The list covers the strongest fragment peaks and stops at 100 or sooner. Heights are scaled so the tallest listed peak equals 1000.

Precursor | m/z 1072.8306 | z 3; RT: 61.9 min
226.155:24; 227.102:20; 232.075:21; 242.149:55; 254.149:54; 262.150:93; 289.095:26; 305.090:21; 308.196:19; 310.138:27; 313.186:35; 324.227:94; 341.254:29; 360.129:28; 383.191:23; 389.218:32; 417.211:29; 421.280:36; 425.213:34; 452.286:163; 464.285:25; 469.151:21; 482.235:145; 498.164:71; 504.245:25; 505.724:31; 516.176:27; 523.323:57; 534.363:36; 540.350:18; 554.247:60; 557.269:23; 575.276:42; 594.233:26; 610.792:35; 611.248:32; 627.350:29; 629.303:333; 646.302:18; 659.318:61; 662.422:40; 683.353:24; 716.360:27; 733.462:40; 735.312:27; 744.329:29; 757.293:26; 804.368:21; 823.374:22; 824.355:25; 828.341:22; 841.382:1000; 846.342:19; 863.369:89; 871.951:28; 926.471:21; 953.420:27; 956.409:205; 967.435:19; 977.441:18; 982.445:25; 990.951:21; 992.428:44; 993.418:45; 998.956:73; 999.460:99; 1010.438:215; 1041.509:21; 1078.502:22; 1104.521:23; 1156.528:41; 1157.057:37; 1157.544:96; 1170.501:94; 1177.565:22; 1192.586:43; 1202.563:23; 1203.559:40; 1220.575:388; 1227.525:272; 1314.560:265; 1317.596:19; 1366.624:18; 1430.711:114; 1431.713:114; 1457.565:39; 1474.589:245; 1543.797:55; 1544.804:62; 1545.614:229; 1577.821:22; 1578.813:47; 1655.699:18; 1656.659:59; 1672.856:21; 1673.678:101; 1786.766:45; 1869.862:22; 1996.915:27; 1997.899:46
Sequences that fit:
  GPVYSAC(+57.02)QFPLPLLQAC(+57.02)SGVDDPDFGYSR (0.99)
Modified residues: carbamidomethylation on C7 and carbamidomethylation on C17
Theoretical neutral mass: 3215.4692 Da
Cleavages seen: 22 of 28
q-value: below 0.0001
Fragment annotation:
| m/z | ion |
|---|---|
| 262.150 | y2 |
| 425.213 | y3 |
| 482.235 | y4 |
| 629.303 | y5 |
| 744.329 | y6 |
| 841.382 | y7 |
| 956.409 | y8 |
| 1170.501 | y10 |
| 1227.525 | y11 |
| 1314.560 | y12 |
| 1474.589 | y13 |
| 1545.614 | y14 |
| 1673.678 | y15 |
| 1786.766 | y16 |
| 1996.915 | y18 |
| 998.956 | y18²⁺ |
| 1177.565 | y21²⁺ |
| 254.149 | b3 |
| 417.211 | b4 |
| 504.245 | b5 |
| 575.276 | b6 |
| 735.312 | b7 |
| 863.369 | b8 |
| 1010.438 | b9 |
| 1220.575 | b11 |
| 1430.711 | b13 |
| 1543.797 | b14 |
| 823.374 | y7-H2O |
| 824.355 | y7-NH3 |
| 1457.565 | y13-NH3 |
| 1656.659 | y15-NH3 |
| 828.341 | y15-H2O²⁺ |
| 557.269 | b6-H2O |
| 846.342 | b8-NH3 |
| 992.428 | b9-H2O |
| 993.418 | b9-NH3 |
| 1202.563 | b11-H2O |
| 1203.559 | b11-NH3 |
| 226.155 | a3 |
| 389.218 | a4 |
| 982.445 | a9 |
| 1192.586 | a11 |
| 232.075 | internal-AC(+57.02) |
| 242.149 | internal-LQ |
| 289.095 | internal-C(+57.02)Q |
| 305.090 | internal-C(+57.02)SG |
| 308.196 | internal-PLP |
| 313.186 | internal-LQA |
| 324.227 | internal-LPL |
| 421.280 | internal-PLPL |
| 452.286 | internal-PLLQ |
| 523.323 | internal-PLLQA |
| 534.363 | internal-PLPLL |
| 662.422 | internal-PLPLLQ |
| 683.353 | internal-PLLQAC(+57.02) |
| 999.460 | y18²⁺ M+1 |
| 1431.713 | b13 M+1 |
| 1544.804 | b14 M+1 |

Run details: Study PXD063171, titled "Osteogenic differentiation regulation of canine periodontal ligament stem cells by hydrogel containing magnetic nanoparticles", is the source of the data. The sample was prepared from Canis lupus lupus. Enzymatic digestion was performed using trypsin. Data acquired on Q Exactive.